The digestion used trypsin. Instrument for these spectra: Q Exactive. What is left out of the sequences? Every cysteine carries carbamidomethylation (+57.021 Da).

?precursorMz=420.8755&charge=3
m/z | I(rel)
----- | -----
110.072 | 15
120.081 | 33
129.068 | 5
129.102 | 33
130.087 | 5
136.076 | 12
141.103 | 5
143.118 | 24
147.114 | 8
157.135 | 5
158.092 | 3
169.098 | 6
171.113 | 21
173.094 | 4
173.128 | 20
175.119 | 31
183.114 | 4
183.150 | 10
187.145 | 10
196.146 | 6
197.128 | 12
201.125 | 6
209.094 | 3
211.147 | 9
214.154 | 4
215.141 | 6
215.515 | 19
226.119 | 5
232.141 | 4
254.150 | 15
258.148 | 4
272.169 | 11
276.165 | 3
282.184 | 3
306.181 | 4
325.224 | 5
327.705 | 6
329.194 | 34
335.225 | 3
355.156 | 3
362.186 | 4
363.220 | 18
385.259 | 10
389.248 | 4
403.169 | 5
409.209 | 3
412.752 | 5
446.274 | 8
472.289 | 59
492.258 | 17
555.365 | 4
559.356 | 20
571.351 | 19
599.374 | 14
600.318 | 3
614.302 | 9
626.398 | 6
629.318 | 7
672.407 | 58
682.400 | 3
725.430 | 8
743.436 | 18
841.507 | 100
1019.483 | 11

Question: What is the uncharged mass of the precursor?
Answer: Take the m/z, subtract 1.00728, multiply what remains by 3, and you get 1259.605 Da.

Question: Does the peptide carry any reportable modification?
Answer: Negative.

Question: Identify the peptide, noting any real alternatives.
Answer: QIFENHYPGR 99%

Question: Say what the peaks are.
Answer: y1 +R at 175.12 | y2 +G at 232.14 | y3 +P at 329.19 | y4 +Y at 492.26 | y5 +H at 629.32 | y1-17 at 158.09 | b5-18 at 614.30 | a2 at 214.15 | Imm-H at 110.07 | Imm-F at 120.08 | Imm-Y at 136.08